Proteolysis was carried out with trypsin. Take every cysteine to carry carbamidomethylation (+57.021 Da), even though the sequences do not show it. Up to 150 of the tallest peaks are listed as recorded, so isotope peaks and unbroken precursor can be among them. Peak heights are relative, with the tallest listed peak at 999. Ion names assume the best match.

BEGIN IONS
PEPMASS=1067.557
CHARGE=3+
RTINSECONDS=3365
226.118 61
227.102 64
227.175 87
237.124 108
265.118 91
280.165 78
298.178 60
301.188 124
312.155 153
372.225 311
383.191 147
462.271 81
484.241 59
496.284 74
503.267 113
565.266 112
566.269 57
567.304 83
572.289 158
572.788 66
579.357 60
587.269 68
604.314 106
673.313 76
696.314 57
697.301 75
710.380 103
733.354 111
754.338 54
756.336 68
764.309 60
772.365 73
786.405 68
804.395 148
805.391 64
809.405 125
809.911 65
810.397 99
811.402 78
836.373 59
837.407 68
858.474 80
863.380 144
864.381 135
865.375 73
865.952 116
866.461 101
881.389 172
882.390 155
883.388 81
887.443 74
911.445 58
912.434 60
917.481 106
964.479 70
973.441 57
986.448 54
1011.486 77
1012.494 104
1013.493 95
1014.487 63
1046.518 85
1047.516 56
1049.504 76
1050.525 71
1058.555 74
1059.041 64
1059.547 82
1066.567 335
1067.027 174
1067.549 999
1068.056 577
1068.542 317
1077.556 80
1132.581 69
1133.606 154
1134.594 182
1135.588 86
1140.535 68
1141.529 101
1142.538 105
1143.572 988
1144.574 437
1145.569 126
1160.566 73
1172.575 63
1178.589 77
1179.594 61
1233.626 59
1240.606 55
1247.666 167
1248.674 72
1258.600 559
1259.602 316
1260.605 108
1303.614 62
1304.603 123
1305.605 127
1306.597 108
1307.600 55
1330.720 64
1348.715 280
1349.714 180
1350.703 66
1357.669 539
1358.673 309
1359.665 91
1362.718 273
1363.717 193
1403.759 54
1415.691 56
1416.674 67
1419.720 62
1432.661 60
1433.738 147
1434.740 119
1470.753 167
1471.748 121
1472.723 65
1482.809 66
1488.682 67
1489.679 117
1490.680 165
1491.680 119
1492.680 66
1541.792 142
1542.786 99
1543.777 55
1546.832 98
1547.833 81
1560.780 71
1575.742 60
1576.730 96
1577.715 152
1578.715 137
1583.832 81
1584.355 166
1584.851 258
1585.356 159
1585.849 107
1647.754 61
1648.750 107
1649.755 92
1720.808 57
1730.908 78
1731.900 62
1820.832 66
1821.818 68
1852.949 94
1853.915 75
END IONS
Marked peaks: y3 at 372.225 | y4 at 503.267 | y5 at 604.314 | y6 at 733.354 | y7 at 804.395 | y8 at 917.481 | y9 at 1046.518 | y10 at 1143.572 | y10(2+) at 572.289 | y11 at 1258.600 | y12 at 1357.669 | y13 at 1470.753 | y14 at 1541.792 | y17 at 1852.949 | b4 at 462.271 | b5(2+) at 280.165 | b8 at 858.474 | b10 at 1134.594 | b11 at 1247.666 | b12 at 1348.715 | b14 at 1560.780 | b16 at 1730.908 | b16(2+) at 865.952 | y11-H2O at 1240.606 | b12-H2O at 1330.720 | precursor(3+) at 1067.549 | int(PQ) at 226.118 | int(PE) at 227.102 | int(PDV) at 312.155 | int(PDVA) at 383.191 | y10(2+) 13C at 572.788 | y7 13C at 805.391 | b16(2+) 13C at 866.461 | y9 13C at 1047.516 | b10 13C at 1135.588 | y10 13C at 1144.574 | y10 13C2 at 1145.569 | b11 13C at 1248.674 | y11 13C at 1259.602 | y11 13C2 at 1260.605 | b12 13C at 1349.714 | y12 13C at 1358.673 | y12 13C2 at 1359.665 | y13 13C at 1471.748 | y14 13C at 1542.786 | y14 13C2 at 1543.777 | b16 13C at 1731.900
Possible sequences:
1. GIKYPIADFEITPDVAIVDPELAETMPQK	0.99
Mods: none | Formula: C146H230N32O46S | Calculated monoisotopic mass: 3199.6363 Da | Share of listed intensity explained: 45% | Cleavages seen: 19 of 28 | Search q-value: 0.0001 | Order not fixed by the main ion series: G1-Y4, I6-D8, F9-E10, P13-D14, P27-K29